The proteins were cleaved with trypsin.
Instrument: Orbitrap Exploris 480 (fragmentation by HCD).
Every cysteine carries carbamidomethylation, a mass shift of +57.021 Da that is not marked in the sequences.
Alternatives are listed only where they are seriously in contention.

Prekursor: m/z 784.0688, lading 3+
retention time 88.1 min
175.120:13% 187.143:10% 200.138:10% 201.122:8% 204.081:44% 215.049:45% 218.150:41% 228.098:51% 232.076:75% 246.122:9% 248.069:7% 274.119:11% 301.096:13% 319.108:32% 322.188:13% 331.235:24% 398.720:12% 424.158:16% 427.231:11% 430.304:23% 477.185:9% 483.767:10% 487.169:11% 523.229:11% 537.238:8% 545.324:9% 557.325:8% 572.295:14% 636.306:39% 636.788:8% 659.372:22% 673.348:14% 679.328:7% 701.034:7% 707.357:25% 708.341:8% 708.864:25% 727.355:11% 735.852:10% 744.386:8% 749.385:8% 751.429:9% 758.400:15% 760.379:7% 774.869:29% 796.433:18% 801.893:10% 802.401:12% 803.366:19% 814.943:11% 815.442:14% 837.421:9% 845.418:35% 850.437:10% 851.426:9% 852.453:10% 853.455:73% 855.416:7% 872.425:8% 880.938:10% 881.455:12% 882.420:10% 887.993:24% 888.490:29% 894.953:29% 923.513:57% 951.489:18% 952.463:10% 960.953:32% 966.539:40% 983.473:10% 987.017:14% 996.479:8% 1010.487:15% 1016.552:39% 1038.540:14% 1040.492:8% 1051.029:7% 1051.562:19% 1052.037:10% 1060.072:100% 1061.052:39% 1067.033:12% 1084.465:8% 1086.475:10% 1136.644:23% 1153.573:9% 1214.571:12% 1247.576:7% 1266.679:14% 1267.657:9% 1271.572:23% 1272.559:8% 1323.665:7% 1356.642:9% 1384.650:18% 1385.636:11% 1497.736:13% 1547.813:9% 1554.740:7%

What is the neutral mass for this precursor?
It is 2349.185 Da, since (m/z − 1.00728) × 3 gives that value.

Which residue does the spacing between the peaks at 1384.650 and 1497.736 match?
Between the peaks lies a gap of 113.086, matching leucine or isoleucine (L/I), for which the residue mass is 113.084.

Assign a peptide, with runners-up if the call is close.
ACSWAARPWQGLIGHNDVLAK
ID confidence: almost certain, 99%
Competing matches: none close

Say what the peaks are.
218.150 is y2, 331.235 is y3, 430.304 is y4, 545.324 is y5, 659.372 is y6, 796.433 is y7, 398.720 is y7^2, 853.455 is y8, 427.231 is y8^2, 966.539 is y9, 483.767 is y9^2, 1136.644 is y11, 887.993 is y16^2, 923.513 is y17^2, 1016.552 is y18^2, 1060.072 is y19^2, 232.076 is b2, 319.108 is b3, 803.366 is b7, 1214.571 is b10, 1271.572 is b11, 1384.650 is b12, 1497.736 is b13, 749.385 is b13^2, 960.953 is b17^2, 1010.487 is b18^2, 1067.033 is b19^2, 200.138 is y2-H2O, 201.122 is y2-NH3, 1051.562 is y19-NH3^2, 301.096 is b3-H2O, 837.421 is b15-H2O^2, 204.081 is a2, 246.122 is internal SW-CO, 248.069 is internal CS, 274.119 is internal SW, 424.158 is internal GHND, 888.490 is y16^2+i

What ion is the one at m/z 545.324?
The peak at m/z 545.324 comes from y5, that is, the last 5 residues (DVLAK), charge 1+.